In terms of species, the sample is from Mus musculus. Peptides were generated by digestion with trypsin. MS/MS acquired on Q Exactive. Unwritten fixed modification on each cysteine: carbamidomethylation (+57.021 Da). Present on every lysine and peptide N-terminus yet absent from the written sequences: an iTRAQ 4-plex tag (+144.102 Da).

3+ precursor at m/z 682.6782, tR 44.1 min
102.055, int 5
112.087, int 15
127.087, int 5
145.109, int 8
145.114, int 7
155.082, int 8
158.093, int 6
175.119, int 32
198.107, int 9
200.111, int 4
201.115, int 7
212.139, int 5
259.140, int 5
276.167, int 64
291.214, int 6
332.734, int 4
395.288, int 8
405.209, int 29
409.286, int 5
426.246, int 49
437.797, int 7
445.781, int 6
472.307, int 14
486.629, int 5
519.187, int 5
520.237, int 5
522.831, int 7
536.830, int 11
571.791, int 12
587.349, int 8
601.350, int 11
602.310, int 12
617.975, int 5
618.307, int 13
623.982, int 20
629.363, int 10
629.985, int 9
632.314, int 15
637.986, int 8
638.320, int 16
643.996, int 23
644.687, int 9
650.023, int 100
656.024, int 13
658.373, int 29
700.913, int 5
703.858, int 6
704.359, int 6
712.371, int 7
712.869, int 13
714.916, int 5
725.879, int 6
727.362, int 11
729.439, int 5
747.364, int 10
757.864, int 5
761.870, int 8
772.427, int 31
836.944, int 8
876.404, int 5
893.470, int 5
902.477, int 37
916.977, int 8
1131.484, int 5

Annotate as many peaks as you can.
175.12 y1 +R; 276.17 y2 +T; 405.21 y3 +E; 520.24 y4 +D; 747.36 y6 +NL; 876.40 y7 +E; 409.29 b3++ +KQK; 437.80 b4++ +G; 158.09 y1-NH3; 259.14 y2-NH3; 1131.48 y10-H3PO4; 472.31 b5-H3PO4++; 536.83 b6-H3PO4++; 601.35 b7-H3PO4++; 658.37 b8-H3PO4++; 714.92 b9-H3PO4++; 772.43 b10-H3PO4++; 836.94 b11-H3PO4++; 650.02 precursor-H3PO4+++; 102.06 imm(E); 112.09 imm(R-NH3); 145.11 cleaved tag

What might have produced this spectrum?
KQKGS[+79.9663]EENLDETR, almost certain

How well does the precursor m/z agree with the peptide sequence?
Computed m/z 682.6791, giving -1.4 ppm error.

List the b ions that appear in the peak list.
b3 and b4.

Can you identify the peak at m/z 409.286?
Peak m/z 409.286 -> b3++: the first 3 residues (KQK), charge 2+.

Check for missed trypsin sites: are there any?
The number of missed sites is 2: after K1 and K3.